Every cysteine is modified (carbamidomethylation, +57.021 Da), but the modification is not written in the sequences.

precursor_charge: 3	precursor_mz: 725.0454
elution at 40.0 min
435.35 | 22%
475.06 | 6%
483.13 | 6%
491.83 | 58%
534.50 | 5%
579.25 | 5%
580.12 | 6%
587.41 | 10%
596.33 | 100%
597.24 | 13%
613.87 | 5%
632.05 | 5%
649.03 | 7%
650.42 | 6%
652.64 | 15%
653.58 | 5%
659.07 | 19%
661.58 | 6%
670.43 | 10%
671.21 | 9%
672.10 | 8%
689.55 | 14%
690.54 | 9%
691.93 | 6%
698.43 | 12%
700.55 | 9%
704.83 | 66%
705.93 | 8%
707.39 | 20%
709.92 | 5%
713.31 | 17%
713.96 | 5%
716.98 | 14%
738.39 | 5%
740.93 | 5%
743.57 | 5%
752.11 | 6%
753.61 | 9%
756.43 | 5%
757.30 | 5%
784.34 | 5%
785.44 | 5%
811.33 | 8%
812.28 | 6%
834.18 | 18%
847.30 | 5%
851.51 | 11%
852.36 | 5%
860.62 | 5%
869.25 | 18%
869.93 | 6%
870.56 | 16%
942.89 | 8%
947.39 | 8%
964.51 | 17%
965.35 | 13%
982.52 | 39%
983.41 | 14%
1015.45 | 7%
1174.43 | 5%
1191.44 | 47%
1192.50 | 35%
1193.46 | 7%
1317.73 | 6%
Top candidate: QVVSVATALIPFLEN[Deamidated]DDANR
Confidence in the match: moderate, 80%
Close rivals: QVVSVATALIPFLENDDAN[Deamidated]R (very weak, 10%)
The site of the modification is ambiguous.
Protein match: DNA-directed RNA polymerase subunit beta (rpoB, A0AAC9W5P9); Taxon: Eubacterium limosum; Precursor neutral mass: 2172.114 Da
Explained peaks, taking the likeliest candidate: b9^2 435.35; y4 475.06; b10^2 491.83; y10^2 596.33; b12^2 613.87; y11^2 652.64; b13^2 670.43; b8-H2O 738.39; b8 756.43; y7 834.18; b9 869.25; b18^2 942.89; y8 947.39; b10-H2O or y18-H2O^2 964.51; b10 982.52; b10+i 983.41; y10-NH3 1174.43; y10 1191.44; y10+i 1192.50

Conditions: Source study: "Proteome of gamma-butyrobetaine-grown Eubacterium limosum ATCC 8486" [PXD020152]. Material from Eubacterium limosum was analysed. Sample details: strain: ATCC 8486; genome: CP019962.1; material: cells; treatment: gamma-butyrobetaine as growth substrate; dose: 50 mM; medium: defined anaerobic low salt medium. Protein cleavage by trypsin. Instrument of acquisition: Orbitrap Fusion. Fragments were measured at unit resolution, so match them within 0.5 m/z.